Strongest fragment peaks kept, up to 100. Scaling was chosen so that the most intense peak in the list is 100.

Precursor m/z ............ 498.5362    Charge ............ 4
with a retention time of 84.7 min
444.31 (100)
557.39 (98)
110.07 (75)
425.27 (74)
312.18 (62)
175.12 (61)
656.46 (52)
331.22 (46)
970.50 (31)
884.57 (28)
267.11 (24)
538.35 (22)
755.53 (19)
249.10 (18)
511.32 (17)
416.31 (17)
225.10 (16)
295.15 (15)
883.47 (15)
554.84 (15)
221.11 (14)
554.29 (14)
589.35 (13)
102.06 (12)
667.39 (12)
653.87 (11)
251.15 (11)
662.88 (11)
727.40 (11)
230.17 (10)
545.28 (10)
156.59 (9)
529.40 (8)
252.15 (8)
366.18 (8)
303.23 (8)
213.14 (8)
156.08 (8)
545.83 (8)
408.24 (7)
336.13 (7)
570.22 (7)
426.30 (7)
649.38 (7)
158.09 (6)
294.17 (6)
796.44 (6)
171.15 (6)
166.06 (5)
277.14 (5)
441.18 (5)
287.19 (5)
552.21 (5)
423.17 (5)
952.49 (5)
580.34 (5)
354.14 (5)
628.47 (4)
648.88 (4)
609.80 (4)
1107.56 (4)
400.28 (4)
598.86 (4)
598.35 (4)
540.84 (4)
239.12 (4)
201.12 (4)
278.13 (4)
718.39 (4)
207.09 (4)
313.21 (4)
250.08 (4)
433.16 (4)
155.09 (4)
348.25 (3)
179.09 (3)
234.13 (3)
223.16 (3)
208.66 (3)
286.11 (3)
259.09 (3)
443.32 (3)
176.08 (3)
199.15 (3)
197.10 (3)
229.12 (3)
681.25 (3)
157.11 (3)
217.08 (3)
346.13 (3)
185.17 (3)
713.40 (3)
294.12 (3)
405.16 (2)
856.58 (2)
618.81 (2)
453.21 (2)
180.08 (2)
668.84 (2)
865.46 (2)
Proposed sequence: [TMT6plex]-TILVVEHSSEEILHR 0.99
Modifications: a TMT 6/10/11-plex tag on the N-terminus; Calculated mass: 1990.1050 Da; Error: +5.3 ppm; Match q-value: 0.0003; Taxon: Desulfitobacterium hafniense; Precursor neutral mass: 1990.116 Da; Order not shown by the fragments: none
Marked peaks: immonium E = 102.06; immonium H = 110.07; y2^2 = 156.59; y1-18 = 157.11; y1-17 = 158.09; internal-VV-28 = 171.15; y1 = 175.12; internal-HS-28 = 197.10; internal-VV = 199.15; internal-VE-28 = 201.12; internal-HS-18 = 207.09; y3^2 = 213.14; internal-SE = 217.08; internal-LH-28 = 223.16; internal-HS = 225.10; internal-VE = 229.12; whole tag = 230.17; internal-EH-28 = 239.12; internal-EH-18 = 249.10; internal-LH = 251.15; internal-EE = 259.09; internal-EH = 267.11; y2-18 = 294.17; y2-17 = 295.15; a1 = 303.23; y2 = 312.18; b1 = 331.22; internal-EHS-18 = 336.13; internal-SEE = 346.13; internal-EHS = 354.14; internal-VEH = 366.18; y3-17 = 408.24; a2 = 416.31; y3 = 425.27; b2-18 = 426.30; internal-SSEE = 433.16; internal-EHSS = 441.18; b2 = 444.31; internal-VEHS = 453.21; b7^2 = 511.32; a3 = 529.40; y4 = 538.35; y9-18^2 = 545.28; b8-18^2 = 545.83; y9^2 = 554.29; b8^2 = 554.84; b3 = 557.39; b9-18^2 = 589.35; b9^2 = 598.35; b9^2+i = 598.86; y10-18^2 = 609.80; y10^2 = 618.81; a4 = 628.47; y5-18 = 649.38; b10-18^2 = 653.87; b4 = 656.46; b10^2 = 662.88; y5 = 667.39; b11-18^2 = 718.39; b11^2 = 727.40; b5 = 755.53; y6 = 796.44; a6 = 856.58; y7-18 = 865.46; y7 = 883.47; b6 = 884.57; y8-18 = 952.49; y8 = 970.50; y9 = 1107.56

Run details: Species: Desulfitobacterium hafniense DCB-2. Desulfitobacterium hafniense strain DCB-2 was grown in six conditions (pyruvate fermentation and five respiratory combinations of electron donors: pyruvate, lactate, H2; and acceptors: fumarate, the organohalide 3-chloro-4-hydroxyphenylacetate) to identify proteins linked to each energy metabolism. Triplicate cultures (18 samples) were split over two TMT10plex sets with a pooled bridge channel, each set fractionated into 12 OFF-Gel fractions. Sample details: strain: DCB-2; material: cells; extract: OFF-Gel peptide fraction; fraction: 05. The proteins were cleaved with trypsin. Note that the data were acquired on Orbitrap Fusion Lumos with HCD fragmentation.